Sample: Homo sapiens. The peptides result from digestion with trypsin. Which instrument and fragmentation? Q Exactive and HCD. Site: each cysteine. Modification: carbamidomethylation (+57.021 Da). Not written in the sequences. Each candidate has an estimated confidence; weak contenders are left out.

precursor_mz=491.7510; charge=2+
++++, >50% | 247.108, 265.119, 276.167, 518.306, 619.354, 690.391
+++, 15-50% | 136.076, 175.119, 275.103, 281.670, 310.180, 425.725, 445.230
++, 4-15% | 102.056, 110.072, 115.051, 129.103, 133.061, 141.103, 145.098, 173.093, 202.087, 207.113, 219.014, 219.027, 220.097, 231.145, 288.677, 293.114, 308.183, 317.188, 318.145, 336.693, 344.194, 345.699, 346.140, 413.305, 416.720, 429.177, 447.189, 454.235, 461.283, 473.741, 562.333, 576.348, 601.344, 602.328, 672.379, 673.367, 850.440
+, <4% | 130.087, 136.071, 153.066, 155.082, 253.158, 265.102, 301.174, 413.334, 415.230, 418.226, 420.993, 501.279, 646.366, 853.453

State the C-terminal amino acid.
It is arginine (R).

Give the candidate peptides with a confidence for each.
{"EYATK[GG]TR": "99%"}

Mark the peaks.
mz,ion
175.119,y1 +R
276.167,y2 +T
518.306,y3 +K[GG]
619.354,y4 +T
310.180,y4^2
690.391,y5 +A
345.699,y5^2
853.453,y6 +Y
293.114,b2 +EY
501.279,y3-NH3
601.344,y4-H2O
602.328,y4-NH3
301.174,y4-H2O^2
672.379,y5-H2O
673.367,y5-NH3
336.693,y5-H2O^2
418.226,y6-H2O^2
275.103,b2-H2O
346.140,b3-H2O
447.189,b4-H2O
102.056,a1
265.119,a2
145.098,int(AT-CO)
155.082,int(AT-H2O)
173.093,int(AT)
344.194,int(TK[GG])
415.230,int(ATK[GG])
136.076,imm Y

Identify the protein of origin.
Growth hormone-inducible transmembrane protein (GHITM, Q9H3K2), residues 44 to 50.

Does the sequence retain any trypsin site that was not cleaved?
Missed sites: 0.